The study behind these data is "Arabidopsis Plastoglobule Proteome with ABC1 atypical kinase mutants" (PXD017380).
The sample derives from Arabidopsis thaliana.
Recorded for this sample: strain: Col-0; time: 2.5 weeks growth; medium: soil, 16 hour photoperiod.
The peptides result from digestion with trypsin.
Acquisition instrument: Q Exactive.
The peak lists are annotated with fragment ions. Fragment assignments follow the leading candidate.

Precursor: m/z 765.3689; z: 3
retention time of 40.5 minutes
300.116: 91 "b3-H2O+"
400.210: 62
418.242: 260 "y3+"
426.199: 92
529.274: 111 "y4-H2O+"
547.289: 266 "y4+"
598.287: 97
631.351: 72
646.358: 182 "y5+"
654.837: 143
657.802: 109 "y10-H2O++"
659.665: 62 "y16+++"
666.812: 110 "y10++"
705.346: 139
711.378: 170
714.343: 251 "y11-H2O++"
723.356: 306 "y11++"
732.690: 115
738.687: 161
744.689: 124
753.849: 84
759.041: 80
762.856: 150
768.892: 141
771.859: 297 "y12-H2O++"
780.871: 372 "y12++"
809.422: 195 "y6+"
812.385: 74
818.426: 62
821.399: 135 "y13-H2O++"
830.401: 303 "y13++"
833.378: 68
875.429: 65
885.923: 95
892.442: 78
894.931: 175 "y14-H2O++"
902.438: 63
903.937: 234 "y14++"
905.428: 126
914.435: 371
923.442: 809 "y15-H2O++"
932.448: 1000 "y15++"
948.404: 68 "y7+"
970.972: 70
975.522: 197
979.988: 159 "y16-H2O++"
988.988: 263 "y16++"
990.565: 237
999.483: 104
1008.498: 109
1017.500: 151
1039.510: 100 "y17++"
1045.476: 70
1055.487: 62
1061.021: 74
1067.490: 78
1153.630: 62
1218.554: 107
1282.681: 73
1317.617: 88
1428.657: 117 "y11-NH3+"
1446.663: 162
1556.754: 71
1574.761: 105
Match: ESTLGFVDLLRDDYVEKDR plus an aluminium ion in place of three protons (+23.958 Da), site not determined [high]
Protein's organism: Arabidopsis thaliana; Precursor neutral mass: 2293.085 Da